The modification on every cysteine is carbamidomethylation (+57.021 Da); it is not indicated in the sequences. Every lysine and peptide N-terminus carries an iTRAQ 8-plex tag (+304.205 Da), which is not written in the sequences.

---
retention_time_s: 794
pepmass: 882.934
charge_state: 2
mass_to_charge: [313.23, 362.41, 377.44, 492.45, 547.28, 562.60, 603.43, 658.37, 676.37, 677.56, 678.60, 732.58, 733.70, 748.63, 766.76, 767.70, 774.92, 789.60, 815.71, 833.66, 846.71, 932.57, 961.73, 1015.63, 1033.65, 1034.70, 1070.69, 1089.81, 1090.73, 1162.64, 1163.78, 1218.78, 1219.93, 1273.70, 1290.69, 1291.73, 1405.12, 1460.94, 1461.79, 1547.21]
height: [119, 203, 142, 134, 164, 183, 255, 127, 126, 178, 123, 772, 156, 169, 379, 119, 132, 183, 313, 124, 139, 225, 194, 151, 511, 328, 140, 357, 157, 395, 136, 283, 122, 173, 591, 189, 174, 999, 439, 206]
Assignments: none
Proposed peptide: no peptide assigned
Observed mass: 1763.853 Da

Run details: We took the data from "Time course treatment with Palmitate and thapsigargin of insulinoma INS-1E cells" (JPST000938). This sample is of Rattus rattus origin. Sample details: material: INS-1E insulinoma cells; strain: INS-1E. The protease here was trypsin. The measurements used LTQ Orbitrap Velos as the mass spectrometer and CID for fragmentation. Fragment tolerance: 0.5 m/z.